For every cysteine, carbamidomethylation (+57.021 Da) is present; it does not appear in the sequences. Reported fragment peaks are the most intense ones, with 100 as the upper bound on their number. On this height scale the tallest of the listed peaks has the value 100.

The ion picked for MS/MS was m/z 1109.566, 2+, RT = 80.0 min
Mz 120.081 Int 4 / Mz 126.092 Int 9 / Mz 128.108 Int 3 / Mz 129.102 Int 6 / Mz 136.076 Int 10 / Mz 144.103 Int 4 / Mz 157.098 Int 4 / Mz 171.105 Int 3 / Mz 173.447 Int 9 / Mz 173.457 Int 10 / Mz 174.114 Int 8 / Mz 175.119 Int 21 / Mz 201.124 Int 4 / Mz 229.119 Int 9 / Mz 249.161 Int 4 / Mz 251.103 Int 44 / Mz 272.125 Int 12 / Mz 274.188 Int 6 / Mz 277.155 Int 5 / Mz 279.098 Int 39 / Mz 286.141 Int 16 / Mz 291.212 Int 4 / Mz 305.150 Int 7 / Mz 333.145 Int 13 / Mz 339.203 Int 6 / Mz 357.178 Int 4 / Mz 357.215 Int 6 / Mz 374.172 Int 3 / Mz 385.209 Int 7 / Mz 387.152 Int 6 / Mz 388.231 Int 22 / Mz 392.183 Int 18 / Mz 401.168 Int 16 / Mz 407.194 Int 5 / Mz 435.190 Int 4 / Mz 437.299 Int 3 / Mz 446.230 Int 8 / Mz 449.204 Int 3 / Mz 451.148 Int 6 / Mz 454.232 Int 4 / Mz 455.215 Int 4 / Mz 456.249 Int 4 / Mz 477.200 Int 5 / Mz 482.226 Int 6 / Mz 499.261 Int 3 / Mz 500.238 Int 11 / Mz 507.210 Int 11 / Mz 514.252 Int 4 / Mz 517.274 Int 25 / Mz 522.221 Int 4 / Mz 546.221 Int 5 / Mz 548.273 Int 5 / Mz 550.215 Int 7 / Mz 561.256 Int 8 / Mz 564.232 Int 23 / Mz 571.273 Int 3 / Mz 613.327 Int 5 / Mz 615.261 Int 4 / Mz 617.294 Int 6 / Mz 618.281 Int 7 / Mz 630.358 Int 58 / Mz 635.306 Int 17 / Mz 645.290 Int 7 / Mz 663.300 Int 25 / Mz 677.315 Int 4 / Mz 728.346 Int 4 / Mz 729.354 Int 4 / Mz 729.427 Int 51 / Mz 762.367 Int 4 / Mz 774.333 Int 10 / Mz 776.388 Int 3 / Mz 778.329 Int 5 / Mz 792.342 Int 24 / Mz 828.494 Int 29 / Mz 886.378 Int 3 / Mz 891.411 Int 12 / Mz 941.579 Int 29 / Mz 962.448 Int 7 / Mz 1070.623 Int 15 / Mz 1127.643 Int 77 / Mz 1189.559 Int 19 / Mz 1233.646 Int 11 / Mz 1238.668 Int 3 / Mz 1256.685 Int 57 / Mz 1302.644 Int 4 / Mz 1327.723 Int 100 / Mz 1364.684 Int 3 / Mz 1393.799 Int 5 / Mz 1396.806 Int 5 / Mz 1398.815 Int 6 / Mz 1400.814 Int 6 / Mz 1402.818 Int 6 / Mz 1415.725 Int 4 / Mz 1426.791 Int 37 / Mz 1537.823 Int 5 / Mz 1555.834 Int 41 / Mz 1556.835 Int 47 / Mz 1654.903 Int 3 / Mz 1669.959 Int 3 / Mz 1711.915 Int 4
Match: no peptide assigned
Precursor neutral mass: 2217.117 Da

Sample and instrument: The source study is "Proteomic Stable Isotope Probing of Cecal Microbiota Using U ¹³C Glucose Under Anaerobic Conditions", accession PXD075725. Conditions of this sample: organism: mouse cecal microbiota; treatment: 100% U-13C glucose labelling; medium: deoxygenated M9 medium with 0.3 g/L sodium thioglycolate; setting: anaerobic incubation. Proteins were proteolysed with trypsin. The measurements used Orbitrap Fusion Lumos as the mass spectrometer and HCD for fragmentation.